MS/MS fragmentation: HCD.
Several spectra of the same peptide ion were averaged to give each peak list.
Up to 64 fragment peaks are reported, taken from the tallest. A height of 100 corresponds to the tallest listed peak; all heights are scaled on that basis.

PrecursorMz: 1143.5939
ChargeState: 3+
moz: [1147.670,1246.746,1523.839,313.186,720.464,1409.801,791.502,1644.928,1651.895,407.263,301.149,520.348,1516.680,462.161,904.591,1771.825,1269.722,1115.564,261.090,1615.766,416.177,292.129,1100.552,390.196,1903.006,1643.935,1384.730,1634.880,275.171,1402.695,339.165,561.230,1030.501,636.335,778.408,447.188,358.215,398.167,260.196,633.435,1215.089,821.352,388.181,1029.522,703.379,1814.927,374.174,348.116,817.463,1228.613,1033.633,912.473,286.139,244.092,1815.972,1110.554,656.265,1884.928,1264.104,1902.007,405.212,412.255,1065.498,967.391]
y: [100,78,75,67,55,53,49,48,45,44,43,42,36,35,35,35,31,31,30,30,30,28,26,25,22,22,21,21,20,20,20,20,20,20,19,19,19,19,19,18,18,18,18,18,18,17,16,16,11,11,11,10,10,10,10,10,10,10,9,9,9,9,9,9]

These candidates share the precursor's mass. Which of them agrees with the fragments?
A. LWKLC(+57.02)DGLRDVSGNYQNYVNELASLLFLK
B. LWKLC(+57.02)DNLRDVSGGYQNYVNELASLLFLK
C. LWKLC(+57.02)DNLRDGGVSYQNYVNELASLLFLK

C = LWKLC(+57.02)DNLRDGGVSYQNYVNELASLLFLK. b and y ion matches: 14 for A, 15 for B and 17 for C.

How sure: 99%
Ions assigned: 1147.670 (y10); 1246.746 (y11); 1523.839 (y13); 720.464 (y6); 1409.801 (y12); 791.502 (y7); 1651.895 (y14); 407.263 (y3); 301.149 (int. GGVS); 520.348 (y4); 904.591 (y8); 1115.564 (y20++); 292.129 (int. YQ); 1634.880 (y14-NH3); 260.196 (y2); 633.435 (y5); 1029.522 (y18++); 1814.927 (y15); 817.463 (y14-H2O++); 1033.633 (y9); 244.092 (int. NE); 1884.928 (y16-NH3); 1902.007 (y16)